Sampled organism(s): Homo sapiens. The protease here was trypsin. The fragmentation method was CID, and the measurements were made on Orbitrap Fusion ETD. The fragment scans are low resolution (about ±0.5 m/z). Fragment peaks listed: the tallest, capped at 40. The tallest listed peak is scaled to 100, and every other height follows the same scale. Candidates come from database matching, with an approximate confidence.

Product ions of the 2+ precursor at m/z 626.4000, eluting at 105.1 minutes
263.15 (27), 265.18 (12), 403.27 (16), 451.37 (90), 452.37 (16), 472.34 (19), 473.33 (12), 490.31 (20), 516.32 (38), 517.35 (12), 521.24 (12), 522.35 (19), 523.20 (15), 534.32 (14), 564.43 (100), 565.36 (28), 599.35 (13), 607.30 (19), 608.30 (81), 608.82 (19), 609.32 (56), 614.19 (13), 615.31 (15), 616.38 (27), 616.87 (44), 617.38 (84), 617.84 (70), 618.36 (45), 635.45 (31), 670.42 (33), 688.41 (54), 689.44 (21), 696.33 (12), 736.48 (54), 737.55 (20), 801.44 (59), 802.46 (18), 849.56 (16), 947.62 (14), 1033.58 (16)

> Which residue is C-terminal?
Lysine (K)

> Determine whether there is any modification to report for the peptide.
Yes, the peptide has an iTRAQ 8-plex tag on K9.

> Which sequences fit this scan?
{"IAFAITAIK[iTRAQ8plex]": "99%"}

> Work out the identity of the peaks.
451.37: y1, 564.43: y2, 635.45: y3, 736.48: y4, 849.56: y5, 534.32: y7++, 403.27: b4, 516.32: b5, 688.41: b7, 801.44: b8, 599.35: b6-H2O, 670.42: b7-H2O, 617.84: prec-H2O++, 452.37: y1 M+1, 517.35: b5 M+1, 565.36: y2 M+1, 689.44: b7 M+1, 737.55: y4 M+1, 802.46: b8 M+1

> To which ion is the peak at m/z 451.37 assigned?
Ion y1 is the peak at m/z 451.37: the last residue (K), charge 1+.

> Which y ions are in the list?
y1, y2, y3, y4, y5 and y7.

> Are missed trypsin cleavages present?
No missed sites.

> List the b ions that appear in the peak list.
b4, b5, b7 and b8.